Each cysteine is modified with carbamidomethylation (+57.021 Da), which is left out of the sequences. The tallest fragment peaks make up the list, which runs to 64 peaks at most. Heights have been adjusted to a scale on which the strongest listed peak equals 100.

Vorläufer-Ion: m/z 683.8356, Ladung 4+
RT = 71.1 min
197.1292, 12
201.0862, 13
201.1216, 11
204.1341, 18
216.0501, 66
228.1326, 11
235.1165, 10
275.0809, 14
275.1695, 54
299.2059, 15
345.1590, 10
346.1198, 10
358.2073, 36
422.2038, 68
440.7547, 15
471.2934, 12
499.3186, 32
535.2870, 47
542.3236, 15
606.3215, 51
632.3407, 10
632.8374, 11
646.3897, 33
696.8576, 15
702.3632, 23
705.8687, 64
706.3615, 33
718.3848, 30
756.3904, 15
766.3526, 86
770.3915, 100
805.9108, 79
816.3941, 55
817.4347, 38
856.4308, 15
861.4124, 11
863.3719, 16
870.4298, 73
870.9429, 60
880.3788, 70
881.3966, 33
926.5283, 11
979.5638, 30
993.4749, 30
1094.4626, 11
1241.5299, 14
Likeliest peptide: KGITVFPHVGGSTEEAELNCAIM[+15.9949]AGK
P(correct): 90%
Elemental formula: C117H190N32O39S2 | Monoisotopic mass: 2731.3309 Da | Precursor mass error: -6.4 ppm | Explained intensity: 69% | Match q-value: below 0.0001 | Source protein: D-3-phosphoglycerate dehydrogenase (IGS65_000500, A0AAX1K2S6) | Position in protein: 264-289 | Observed mass: 2731.313 Da | Residues the ladder does not order: K1-I3, T4-V5, P7-H8, G10-E14, L18-N19, G25-K26
Peak assignments:
197.1292, 12 "n/a"
201.0862, 13 "internal-EA"
201.1216, 11 "internal-TV"
204.1341, 18 "y2"
216.0501, 66 "n/a"
228.1326, 11 "internal-LN"
235.1165, 10 "internal-PH"
275.0809, 14 "internal-NC"
275.1695, 54 "y3"
299.2059, 15 "b3"
345.1590, 10 "internal-CAI"
346.1198, 10 "n/a"
358.2073, 36 "y4-CH4SO"
422.2038, 68 "y4"
440.7547, 15 "b8++"
471.2934, 12 "n/a"
499.3186, 32 "b5"
535.2870, 47 "y5"
542.3236, 15 "y6-CH4SO"
606.3215, 51 "y6"
632.3407, 10 "b13-H2O++"
632.8374, 11 "b13-NH3++"
646.3897, 33 "b6"
696.8576, 15 "b14-H2O++"
702.3632, 23 "n/a"
705.8687, 64 "b14++"
706.3615, 33 "n/a"
718.3848, 30 "n/a"
756.3904, 15 "n/a"
766.3526, 86 "y7"
770.3915, 100 "b15++"
805.9108, 79 "b16++"
816.3941, 55 "y8-CH4SO"
817.4347, 38 "n/a"
856.4308, 15 "n/a"
861.4124, 11 "b17-H2O++"
863.3719, 16 "y8-NH3"
870.4298, 73 "b17++"
870.9429, 60 "n/a"
880.3788, 70 "n/a"
881.3966, 33 "n/a"
926.5283, 11 "n/a"
979.5638, 30 "b9"
993.4749, 30 "y9"
1094.4626, 11 "n/a"
1241.5299, 14 "n/a"

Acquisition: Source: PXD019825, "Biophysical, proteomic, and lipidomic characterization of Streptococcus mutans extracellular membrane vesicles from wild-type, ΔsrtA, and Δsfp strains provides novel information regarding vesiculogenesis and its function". The analysed material came from Streptococcus mutans serotype C. Recorded for this sample: material: cytoplasmic membrane; medium: Terleckyj defined medium; genotype: srtA deletion. Protease used: trypsin. MS/MS acquired on Q Exactive HF.